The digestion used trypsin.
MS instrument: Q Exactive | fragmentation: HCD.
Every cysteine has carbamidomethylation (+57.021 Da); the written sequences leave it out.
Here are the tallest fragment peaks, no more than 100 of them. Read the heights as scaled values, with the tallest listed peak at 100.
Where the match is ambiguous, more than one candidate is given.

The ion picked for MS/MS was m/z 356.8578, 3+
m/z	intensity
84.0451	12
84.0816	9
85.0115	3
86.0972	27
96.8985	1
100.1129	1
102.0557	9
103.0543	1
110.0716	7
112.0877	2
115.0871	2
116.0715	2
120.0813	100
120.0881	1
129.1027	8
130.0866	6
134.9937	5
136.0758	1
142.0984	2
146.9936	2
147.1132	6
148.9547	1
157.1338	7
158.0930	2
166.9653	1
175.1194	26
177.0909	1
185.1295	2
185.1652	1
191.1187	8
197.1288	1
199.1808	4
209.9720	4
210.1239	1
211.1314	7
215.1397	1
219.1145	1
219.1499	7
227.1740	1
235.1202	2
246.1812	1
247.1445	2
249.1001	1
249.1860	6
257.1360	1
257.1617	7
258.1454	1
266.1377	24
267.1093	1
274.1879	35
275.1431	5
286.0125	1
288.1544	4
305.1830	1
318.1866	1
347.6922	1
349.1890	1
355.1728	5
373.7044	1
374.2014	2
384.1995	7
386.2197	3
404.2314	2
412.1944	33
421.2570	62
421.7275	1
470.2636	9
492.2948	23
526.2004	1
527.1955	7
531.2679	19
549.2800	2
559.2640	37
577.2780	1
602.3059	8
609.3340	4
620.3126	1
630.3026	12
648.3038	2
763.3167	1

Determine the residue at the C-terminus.
Arginine, symbol R.

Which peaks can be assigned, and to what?
175.1194  y1
274.1879  y2
421.2570  y3
211.1314  y3^2
492.2948  y4
470.2636  y8^2
577.2780  b5
158.0930  y1-NH3
257.1617  y2-NH3
404.2314  y3-NH3
355.1728  b3-H2O
412.1944  b4-H2O
559.2640  b5-H2O
630.3026  b6-H2O
102.0557  a1
549.2800  a5
191.1187  int FA-CO
219.1145  int FA
219.1499  int FV-CO
247.1445  int FV
84.0451  imm(E-H2O)
112.0877  imm(R-NH3)
120.0813  imm(F)

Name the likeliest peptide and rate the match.
ESRGFAFVR
Confidence: 0.99

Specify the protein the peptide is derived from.
Serine/arginine-rich splicing factor 2 (Srsf2, Q62093), residues 53 to 61.

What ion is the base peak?
The ion observed at m/z 120.0813 is imm(F). It represents the immonium ion of phenylalanine.

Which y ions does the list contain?
y1, y2, y3, y4 and y8.

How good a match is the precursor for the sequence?
The expected m/z is 356.8577, making the error +0.3 ppm.